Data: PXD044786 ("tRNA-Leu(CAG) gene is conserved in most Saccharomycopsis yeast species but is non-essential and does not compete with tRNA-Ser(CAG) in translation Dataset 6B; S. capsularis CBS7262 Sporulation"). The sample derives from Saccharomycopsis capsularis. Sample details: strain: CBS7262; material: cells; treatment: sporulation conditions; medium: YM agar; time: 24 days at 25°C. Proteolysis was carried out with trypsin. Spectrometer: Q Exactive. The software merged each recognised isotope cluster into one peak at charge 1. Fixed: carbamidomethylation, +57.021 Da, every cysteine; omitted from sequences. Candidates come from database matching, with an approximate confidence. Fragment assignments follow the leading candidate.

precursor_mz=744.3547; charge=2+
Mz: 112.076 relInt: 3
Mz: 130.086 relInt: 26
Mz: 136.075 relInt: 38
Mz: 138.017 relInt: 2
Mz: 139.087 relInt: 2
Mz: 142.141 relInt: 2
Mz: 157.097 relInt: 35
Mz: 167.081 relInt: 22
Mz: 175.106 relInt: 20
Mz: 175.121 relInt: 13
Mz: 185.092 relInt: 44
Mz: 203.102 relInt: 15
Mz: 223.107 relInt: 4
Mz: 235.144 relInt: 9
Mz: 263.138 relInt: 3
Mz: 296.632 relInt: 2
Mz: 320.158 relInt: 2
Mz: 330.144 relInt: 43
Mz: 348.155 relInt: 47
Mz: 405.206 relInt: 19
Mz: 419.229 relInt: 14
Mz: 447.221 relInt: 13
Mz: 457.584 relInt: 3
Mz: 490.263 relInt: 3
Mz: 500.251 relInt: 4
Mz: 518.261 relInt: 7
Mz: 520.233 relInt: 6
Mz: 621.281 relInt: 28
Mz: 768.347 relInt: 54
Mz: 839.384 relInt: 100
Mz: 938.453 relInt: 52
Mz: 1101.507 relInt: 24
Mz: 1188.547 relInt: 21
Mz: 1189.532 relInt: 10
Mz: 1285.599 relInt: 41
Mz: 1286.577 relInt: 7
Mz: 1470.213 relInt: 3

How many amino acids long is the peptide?
Its length is 13 residues.

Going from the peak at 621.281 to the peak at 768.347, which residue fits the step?
The spacing of 147.066 matches phenylalanine (F), whose residue mass is 147.068.

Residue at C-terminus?
R, arginine.

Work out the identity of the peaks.
175.12 [y1], 405.21 [y3], 520.23 [y4], 621.28 [y5], 768.35 [y6], 1101.51 [y9], 1188.55 [y10], 1285.60 [y11], 203.10 [b2], 185.09 [b2-H2O], 175.11 [a2], 518.26 [internal PSFVS]

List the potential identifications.
TTPSFVSFTDTER (secure)

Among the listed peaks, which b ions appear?
b2.

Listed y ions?
y1, y3, y4, y5, y6, y9, y10 and y11.

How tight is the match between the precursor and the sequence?
By calculation the m/z is 744.3543, which means an error of +0.6 ppm.